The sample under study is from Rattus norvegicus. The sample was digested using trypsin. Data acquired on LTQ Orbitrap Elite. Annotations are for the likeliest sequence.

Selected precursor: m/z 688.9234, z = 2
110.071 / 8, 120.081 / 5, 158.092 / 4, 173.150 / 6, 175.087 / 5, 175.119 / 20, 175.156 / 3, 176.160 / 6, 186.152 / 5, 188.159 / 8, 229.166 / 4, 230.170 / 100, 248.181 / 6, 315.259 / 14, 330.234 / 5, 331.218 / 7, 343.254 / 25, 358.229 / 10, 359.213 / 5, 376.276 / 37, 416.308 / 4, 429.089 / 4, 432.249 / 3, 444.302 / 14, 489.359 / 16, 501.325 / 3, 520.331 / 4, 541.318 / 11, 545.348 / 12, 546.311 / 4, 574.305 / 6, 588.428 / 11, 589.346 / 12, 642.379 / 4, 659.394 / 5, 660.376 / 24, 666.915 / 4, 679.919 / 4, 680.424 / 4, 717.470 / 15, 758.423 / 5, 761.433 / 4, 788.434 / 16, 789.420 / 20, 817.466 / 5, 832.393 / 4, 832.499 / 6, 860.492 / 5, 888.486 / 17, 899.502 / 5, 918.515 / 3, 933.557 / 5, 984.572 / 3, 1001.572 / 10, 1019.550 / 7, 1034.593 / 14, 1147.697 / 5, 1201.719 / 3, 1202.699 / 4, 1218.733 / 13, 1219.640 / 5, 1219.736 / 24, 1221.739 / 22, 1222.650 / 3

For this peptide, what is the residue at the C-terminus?
It is lysine (K).

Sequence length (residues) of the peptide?
8 residues in total.

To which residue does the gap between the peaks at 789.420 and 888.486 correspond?
The residue matching the gap of 99.066 is valine (V), residue mass 99.068.

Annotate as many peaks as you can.
230.170 (cleaved tag) | 315.259 (a1) | 343.254 (b1) | 376.276 (y1) | 416.308 (a2) | 444.302 (b2) | 489.359 (y2) | 545.348 (b3) | 588.428 (y3) | 660.376 (b4) | 679.919 (parent-H2O 2+) | 680.424 (parent-H2O 2+ iso1) | 717.470 (y4) | 789.420 (b5) | 832.499 (y5) | 860.492 (a6) | 888.486 (b6) | 1001.572 (b7) | 1034.593 (y7)

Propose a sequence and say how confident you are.
[TMT6plex]-LTTDEVIK[TMT6plex]
ID confidence: 0.99

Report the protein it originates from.
Protein phosphatase 1G (Ppm1g, F1LNI5), residues 105 to 112.

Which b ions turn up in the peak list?
b1, b2, b3, b4, b5, b6 and b7.